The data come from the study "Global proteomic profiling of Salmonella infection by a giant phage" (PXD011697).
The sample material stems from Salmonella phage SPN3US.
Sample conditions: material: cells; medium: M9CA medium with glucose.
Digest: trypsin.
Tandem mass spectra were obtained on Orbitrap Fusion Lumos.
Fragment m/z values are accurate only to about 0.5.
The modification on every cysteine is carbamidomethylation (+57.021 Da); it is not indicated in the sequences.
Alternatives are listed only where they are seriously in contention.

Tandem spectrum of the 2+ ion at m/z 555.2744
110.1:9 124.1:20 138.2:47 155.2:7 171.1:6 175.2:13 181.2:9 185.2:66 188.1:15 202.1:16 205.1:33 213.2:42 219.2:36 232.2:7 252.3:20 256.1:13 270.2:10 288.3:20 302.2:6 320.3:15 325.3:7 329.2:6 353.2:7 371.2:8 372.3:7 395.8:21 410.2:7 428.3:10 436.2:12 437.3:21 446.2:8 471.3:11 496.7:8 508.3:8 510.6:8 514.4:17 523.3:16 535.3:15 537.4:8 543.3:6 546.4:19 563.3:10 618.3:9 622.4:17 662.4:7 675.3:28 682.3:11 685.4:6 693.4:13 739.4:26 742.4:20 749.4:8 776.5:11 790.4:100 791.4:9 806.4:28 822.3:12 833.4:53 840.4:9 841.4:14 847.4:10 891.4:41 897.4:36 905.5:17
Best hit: [+26.0157]-VSGTGFVNM[+15.9949]R (prob. 0.85) or AM[+15.9949]TPANYIGR (prob. 0.05)
More than one peptide fits the precursor and some of the fragments.
Calculated monoisotopic mass: 1108.5335 Da
Intensity explained: 27%
Bonds covered: 7 of 9
Source protein: Uncharacterized protein (SPN3US_0022, G5DEB5)
Species: Salmonella phage
Residues the ladder does not order: V1-S2, N8-M9
Marked peaks under the best match: y1 175.2, a2 185.2, b2 213.2, b3-H2O 252.3, b3 270.2, b4-H2O 353.2, b4 371.2, b5-H2O 410.2, b5 428.3, y3 436.2, y4 535.3, prec-H2O 2+ 546.4, y5 682.3, y6 739.4, y7 840.4, y8 897.4